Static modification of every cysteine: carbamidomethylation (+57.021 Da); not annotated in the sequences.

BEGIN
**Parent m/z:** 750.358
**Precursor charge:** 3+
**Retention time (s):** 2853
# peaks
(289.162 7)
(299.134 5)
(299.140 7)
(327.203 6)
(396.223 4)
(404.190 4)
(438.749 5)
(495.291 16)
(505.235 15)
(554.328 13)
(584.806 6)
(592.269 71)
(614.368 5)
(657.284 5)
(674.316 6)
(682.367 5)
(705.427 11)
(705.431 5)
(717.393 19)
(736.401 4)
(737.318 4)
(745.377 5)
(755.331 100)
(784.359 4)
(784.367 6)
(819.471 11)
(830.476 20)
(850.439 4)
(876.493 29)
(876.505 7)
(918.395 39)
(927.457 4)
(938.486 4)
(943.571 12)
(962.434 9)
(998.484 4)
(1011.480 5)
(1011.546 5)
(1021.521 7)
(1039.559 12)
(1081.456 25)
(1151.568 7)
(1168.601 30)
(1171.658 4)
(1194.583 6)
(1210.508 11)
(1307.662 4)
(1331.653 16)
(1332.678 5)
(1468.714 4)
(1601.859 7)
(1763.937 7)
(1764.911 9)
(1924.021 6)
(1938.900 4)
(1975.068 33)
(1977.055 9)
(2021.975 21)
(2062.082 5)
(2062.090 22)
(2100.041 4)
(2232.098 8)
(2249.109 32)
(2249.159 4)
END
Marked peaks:
289.162  y2 +NR
404.190  y3 +D
505.235  y4 +T
592.269  y5 +S
755.331  y6 +Y
918.395  y7 +Y
1081.456  y8 +Y
1210.508  y9 +E
495.291  b5
705.431  b7 +PL
819.471  b8 +N
876.493  b9 +G
1039.559  b10 +Y
1168.601  b11 +E
1331.653  b12 +Y
737.318  y6-H2O
1151.568  b11-NH3
396.223  int(PAIN)
674.316  int(PLNGYE)
Top candidate: VPAINPLNGYEYYYSTDNR (firm, 99%)
Modified residues: none
Chemical formula: C102H145N25O33
Monoisotopic mass: 2248.0437 Da
Bonds covered: 12 of 18
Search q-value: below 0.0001
From protein: T9SS C-terminal target domain-containing protein (D1632_13480, A0A3M7L7M7)
Location: 279-297
Protein's organism: Chryseobacterium nematophagum
Precursor neutral mass: 2248.052 Da
Likely interfering peptide: QVVPNPTNQTDILIYPNPVK (3+, m/z 750.74): b3 327.203, y5 554.328, y6 717.393, b7 736.401, y7 830.476, b8 850.439, b11 1194.583, b12 1307.662, y17 1924.021

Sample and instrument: The sample was sourced from Chryseobacterium nematophagum. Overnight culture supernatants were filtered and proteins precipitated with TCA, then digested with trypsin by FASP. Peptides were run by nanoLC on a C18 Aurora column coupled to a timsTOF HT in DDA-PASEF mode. Sample conditions: material: culture supernatant (secreted proteins); genotype: wild type; time: overnight culture; extract: TCA precipitation. Proteins were proteolysed with trypsin. Recorded on timsTOF HT.